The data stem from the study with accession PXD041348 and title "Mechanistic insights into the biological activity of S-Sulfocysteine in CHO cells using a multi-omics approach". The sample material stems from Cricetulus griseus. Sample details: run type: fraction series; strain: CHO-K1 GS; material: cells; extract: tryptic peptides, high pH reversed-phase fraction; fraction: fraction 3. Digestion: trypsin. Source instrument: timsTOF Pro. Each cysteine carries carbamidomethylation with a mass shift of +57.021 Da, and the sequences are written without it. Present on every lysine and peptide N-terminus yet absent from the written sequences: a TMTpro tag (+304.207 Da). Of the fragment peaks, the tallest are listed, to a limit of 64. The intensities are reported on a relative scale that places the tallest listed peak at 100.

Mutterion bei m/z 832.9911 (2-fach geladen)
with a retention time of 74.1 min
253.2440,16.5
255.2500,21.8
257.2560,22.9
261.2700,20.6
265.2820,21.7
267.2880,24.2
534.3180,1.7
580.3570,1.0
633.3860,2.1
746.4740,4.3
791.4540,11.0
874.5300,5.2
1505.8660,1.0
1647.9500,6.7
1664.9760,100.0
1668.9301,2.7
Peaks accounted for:
- 580.3570: y2+ +EK
- 791.4540: y4+ +PN
- 534.3180: b2+ +TQ
- 633.3860: b3+ +V
- 746.4740: b4+ +L
- 874.5300: b5+ +Q
- 1664.9760: precursor+
Matches:
1) TQVLQPNEK (prob. 0.90)
Mods: only the fixed ones
Theoretical neutral mass: 1663.9754 Da
Error: -4.7 ppm
Share of listed intensity explained: 48%
Backbone bonds with an ion: 5 of 8
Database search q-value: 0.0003
Observed mass: 1663.968 Da
Residues whose order the peaks leave open: T1-Q2, P6-N7, E8-K9